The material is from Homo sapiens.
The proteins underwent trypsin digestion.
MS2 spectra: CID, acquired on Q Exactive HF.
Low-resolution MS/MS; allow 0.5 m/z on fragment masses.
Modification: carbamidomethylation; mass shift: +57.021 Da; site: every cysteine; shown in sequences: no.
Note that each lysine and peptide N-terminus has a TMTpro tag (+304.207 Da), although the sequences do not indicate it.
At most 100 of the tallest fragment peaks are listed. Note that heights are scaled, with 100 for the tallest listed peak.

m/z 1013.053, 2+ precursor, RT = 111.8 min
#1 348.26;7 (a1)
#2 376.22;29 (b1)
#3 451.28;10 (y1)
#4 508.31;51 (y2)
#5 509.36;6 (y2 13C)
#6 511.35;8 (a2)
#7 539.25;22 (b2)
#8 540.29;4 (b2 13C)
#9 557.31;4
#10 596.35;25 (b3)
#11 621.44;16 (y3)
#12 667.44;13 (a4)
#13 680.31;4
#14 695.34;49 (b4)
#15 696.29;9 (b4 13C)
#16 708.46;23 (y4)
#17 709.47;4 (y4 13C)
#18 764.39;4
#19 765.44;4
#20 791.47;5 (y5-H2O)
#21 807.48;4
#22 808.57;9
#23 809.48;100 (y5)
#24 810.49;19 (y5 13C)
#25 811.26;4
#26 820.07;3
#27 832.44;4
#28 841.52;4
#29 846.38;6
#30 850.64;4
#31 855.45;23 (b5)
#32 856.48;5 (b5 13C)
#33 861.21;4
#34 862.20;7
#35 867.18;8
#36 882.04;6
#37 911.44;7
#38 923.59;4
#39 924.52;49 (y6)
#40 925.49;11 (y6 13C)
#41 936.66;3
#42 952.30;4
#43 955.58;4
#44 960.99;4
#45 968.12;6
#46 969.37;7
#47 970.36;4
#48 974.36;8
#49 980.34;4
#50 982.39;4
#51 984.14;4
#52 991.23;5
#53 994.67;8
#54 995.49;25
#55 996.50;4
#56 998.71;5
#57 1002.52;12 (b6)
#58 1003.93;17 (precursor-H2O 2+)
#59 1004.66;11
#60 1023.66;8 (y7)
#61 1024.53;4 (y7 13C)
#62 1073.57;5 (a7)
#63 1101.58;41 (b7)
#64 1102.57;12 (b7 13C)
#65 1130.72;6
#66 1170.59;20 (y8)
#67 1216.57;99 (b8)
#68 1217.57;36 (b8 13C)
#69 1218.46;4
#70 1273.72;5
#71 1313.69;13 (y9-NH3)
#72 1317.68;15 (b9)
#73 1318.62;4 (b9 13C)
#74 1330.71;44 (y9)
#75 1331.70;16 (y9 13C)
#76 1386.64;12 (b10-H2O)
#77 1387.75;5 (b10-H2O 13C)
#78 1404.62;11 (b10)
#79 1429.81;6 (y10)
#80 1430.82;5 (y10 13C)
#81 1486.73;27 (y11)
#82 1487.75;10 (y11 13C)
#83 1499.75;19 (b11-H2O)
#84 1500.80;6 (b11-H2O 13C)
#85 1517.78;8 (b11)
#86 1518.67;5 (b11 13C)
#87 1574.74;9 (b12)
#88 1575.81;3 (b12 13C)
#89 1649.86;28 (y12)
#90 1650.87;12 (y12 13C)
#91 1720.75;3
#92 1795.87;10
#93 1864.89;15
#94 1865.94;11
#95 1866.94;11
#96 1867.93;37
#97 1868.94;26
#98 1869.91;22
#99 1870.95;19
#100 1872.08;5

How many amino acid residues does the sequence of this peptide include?
Residue count: 13.

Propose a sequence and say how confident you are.
  AYGVCFVDTSLGK (99%)

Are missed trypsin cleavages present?
It has none.

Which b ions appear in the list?
b1, b2, b3, b4, b5, b6, b7, b8, b9, b10, b11 and b12.

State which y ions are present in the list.
y1, y2, y3, y4, y5, y6, y7, y8, y9, y10, y11 and y12.